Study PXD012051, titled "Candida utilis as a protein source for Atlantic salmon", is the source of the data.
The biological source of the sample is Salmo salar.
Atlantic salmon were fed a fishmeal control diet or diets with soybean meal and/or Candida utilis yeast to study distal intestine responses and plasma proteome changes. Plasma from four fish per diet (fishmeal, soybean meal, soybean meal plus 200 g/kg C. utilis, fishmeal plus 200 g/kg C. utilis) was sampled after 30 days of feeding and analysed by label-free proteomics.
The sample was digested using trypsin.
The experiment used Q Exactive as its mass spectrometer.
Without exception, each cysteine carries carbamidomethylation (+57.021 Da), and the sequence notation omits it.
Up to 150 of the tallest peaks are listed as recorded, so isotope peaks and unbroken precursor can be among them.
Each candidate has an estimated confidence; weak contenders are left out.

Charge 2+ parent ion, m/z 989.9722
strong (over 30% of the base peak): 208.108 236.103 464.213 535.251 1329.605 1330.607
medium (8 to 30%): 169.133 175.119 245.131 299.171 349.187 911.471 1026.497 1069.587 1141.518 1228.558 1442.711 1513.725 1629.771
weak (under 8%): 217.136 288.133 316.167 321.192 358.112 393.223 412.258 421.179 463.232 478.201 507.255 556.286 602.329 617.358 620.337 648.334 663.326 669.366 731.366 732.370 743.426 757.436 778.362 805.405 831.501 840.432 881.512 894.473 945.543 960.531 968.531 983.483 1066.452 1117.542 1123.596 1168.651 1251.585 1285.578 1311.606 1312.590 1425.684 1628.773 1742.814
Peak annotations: none made
Likeliest peptide: no peptide assigned